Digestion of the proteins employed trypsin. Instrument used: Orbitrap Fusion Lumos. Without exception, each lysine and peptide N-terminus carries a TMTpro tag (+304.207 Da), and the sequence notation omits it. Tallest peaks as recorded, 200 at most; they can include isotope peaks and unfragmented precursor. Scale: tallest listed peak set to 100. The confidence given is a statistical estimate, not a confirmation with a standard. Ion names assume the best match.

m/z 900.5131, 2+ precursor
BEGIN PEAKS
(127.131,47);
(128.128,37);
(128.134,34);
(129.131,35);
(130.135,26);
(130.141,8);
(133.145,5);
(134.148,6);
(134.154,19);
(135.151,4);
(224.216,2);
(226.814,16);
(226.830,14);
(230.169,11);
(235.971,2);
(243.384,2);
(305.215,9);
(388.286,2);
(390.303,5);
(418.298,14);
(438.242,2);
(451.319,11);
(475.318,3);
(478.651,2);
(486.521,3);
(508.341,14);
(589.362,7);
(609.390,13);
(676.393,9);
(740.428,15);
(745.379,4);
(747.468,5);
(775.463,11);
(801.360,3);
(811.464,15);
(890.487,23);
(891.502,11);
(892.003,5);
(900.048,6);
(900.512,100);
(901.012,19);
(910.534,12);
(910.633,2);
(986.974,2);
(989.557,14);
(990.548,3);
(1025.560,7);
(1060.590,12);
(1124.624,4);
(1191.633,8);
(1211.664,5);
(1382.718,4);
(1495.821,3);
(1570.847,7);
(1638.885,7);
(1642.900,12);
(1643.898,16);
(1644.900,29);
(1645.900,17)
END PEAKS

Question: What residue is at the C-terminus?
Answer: Lysine [K].

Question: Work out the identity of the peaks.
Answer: 127.131: reporter; 128.128: reporter; 128.134: reporter; 129.131: reporter; 130.135: reporter; 130.141: reporter; 133.145: reporter; 134.148: reporter; 134.154: reporter; 135.151: reporter; 305.215: intact tag; 390.303: a1; 418.298: b1; 451.319: y1; 475.318: b2; 508.341: y2; 589.362: b3; 609.390: y3; 676.393: b4; 740.428: y4; 747.468: a5; 775.463: b5; 811.464: y5; 890.487: b6; 891.502: parent-H2O 2+; 892.003: parent-H2O 2+ M+1; 900.512: parent 2+; 901.012: parent 2+ M+1; 910.534: y6; 989.557: b7; 1025.560: y7; 1060.590: b8; 1124.624: y8; 1191.633: b9; 1211.664: y9; 1382.718: y11

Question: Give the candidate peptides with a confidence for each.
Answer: LGNSVDVAMTGK, probability 99%

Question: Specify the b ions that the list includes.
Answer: b1, b2, b3, b4, b5, b6, b7, b8 and b9.

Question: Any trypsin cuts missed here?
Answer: Missed sites: 0.

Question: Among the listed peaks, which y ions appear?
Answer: y1, y2, y3, y4, y5, y6, y7, y8, y9 and y11.